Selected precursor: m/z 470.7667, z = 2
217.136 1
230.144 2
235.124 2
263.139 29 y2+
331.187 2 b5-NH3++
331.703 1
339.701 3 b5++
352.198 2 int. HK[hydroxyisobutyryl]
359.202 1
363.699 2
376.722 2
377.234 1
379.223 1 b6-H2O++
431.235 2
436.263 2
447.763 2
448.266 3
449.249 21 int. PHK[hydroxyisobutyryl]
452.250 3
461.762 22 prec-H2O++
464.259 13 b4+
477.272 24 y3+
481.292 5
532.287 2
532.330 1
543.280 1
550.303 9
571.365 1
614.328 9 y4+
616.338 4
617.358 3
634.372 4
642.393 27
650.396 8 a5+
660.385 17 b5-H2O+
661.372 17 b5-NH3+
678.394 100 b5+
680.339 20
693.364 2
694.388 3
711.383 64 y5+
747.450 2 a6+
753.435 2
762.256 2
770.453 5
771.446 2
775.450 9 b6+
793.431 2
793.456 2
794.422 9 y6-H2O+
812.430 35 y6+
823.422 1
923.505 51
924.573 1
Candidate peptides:
* KTPHK[hydroxyisobutyryl]PF [90%]
Theoretical neutral mass: 939.5178 Da
Matched intensity: 69%
Bond coverage: 6 of 6
Protein match: Long-chain fatty acid transport protein 2 (Slc27a2, O35488)
Protein positions: 65-71
Precursor neutral mass: 939.519 Da
Cleavage: one end was not made by the enzyme
Stretches of unproven order: none

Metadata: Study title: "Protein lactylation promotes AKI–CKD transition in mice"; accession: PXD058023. The sample was prepared from Mus musculus. Sample details: material: kidney. Digestion was done with trypsin. The measurements were made on timsTOF Pro. Peaks come from MaxQuant's processed lists, in which most multiply charged fragments are given as 1+.